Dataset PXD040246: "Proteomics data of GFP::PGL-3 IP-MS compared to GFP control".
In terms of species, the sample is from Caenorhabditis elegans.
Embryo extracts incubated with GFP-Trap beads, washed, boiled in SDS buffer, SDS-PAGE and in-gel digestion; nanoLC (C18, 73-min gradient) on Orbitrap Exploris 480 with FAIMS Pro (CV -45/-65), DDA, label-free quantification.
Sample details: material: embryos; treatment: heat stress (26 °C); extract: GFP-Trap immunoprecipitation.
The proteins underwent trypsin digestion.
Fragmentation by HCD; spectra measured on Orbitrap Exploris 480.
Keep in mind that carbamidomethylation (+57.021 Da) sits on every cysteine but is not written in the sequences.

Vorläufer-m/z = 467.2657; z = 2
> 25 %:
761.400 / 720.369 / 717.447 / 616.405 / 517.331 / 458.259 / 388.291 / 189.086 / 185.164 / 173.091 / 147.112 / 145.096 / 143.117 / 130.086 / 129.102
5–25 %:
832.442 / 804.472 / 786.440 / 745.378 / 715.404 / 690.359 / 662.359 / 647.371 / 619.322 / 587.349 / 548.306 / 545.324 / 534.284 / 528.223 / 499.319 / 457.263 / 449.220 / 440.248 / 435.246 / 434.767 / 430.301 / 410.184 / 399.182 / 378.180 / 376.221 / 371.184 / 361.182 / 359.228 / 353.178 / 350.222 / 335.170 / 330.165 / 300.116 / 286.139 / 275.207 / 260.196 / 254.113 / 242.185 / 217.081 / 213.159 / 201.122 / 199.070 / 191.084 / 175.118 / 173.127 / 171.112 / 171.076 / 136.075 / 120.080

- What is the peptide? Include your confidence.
  ESTVEKLK
Confidence: 99%

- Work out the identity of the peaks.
  147.11  y1
260.20  y2
388.29  y3
517.33  y4
616.41  y5
717.45  y6
359.23  y6++
804.47  y7
217.08  b2
129.10  y1-H2O
130.09  y1-NH3
242.19  y2-H2O
499.32  y4-H2O
350.22  y6-H2O++
199.07  b2-H2O
300.12  b3-H2O
399.18  b4-H2O
528.22  b5-H2O
189.09  a2
458.26  p-H2O++
330.17  int. TVE

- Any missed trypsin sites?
  1; cleavage was missed after K6.

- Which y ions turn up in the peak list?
  y1, y2, y3, y4, y5, y6 and y7.

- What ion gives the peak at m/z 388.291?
  mz=388.291; ion=y3; description=the last 3 residues (KLK), charge 1+